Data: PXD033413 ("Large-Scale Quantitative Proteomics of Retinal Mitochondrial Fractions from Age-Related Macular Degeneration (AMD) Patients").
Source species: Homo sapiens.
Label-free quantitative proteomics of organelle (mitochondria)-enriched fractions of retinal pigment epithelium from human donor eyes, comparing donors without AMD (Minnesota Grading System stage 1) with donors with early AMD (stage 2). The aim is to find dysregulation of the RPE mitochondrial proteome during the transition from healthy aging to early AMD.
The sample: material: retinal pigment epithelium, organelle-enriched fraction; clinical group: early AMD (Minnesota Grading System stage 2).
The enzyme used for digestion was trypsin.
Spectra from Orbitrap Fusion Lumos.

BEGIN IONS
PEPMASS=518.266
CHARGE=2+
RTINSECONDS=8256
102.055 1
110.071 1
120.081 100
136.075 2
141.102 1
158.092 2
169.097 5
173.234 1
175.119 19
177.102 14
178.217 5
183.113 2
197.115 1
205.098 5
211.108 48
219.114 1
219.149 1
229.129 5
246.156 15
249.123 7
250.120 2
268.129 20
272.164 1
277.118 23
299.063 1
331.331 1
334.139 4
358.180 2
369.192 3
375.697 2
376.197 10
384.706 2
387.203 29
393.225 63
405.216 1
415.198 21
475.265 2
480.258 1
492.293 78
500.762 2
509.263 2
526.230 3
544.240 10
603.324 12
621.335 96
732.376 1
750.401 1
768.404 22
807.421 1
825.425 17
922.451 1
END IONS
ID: LN(-17.03)GFEVFAR
Assignment confidence: medium, 70%
Could also be: something else (very low, 30%)
Fragment assignments:
y1 175.119
y2 246.156
y3 393.225
y4 492.293
y5 621.335
y6 768.404
y6(2+) 384.706
y7 825.425
b2 211.108
b3 268.129
b4 415.198
b5 544.240
y1-NH3 158.092
y2-NH3 229.129
y3-NH3 376.197
y4-NH3 475.265
y5-H2O 603.324
y6-H2O 750.401
y6-H2O(2+) 375.697
y7-H2O 807.421
b3-H2O 250.120
b5-H2O 526.230
a2 183.113
a4 387.203
parent-H2O(2+) 509.263
internal GF-CO 177.102
internal GF 205.098
internal FA 219.114
internal FE-CO 249.123
internal FE 277.118
internal GFE 334.139
Imm-E 102.055
Imm-F 120.081